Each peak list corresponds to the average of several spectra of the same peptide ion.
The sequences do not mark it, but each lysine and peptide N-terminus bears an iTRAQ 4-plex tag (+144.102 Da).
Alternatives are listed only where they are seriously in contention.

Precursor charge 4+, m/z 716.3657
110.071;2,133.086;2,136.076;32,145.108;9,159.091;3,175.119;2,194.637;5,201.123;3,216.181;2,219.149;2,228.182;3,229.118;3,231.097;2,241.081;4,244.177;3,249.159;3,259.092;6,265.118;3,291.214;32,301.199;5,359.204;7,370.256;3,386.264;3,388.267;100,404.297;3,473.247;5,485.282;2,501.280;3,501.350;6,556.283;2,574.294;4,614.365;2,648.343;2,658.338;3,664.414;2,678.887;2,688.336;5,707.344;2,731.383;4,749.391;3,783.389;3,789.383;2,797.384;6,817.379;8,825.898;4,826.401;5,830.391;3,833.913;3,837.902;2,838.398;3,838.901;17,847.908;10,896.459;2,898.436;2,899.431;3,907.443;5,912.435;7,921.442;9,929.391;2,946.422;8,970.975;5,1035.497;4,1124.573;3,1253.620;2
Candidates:
1) VDNTNEEPKDYTFVEEYIPK 0.99
PTMs: only the fixed ones
Calculated mass: 2861.4336 Da
Matched intensity: 81%
Residues whose order the peaks leave open: P8-K9, D10-Y11
Assigned peaks: immonium Y at 136.076, intact tag at 145.108, y2++ at 194.637, int. VE-CO at 201.123, a1 at 216.181, int. VE at 229.118, int. EE-CO at 231.097, int. EE-H2O at 241.081, b1 at 244.177, int. EE at 259.092, int. YT at 265.118, y1 at 291.214, b2 at 359.204, y2-H2O at 370.256, y2 at 388.267, b3 at 473.247, int. PKD at 485.282, y3 at 501.350, b4-H2O at 556.283, b4 at 574.294, int. PKDY at 648.343, b9++ at 658.338, y4 at 664.414, b5 at 688.336, b10-NH3++ at 707.344, int. PKDYT at 749.391, a6 at 789.383, b11++ at 797.384, b6 at 817.379, b12-H2O++ at 838.901, b12++ at 847.908, int. PKDYTF at 896.459, b13-H2O++ at 912.435, b13++ at 921.442, b7-NH3 at 929.391, b7 at 946.422, b14++ at 970.975, b15++ at 1035.497

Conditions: In terms of species, the sample is from Plasmodium falciparum. Precursors were fragmented using HCD.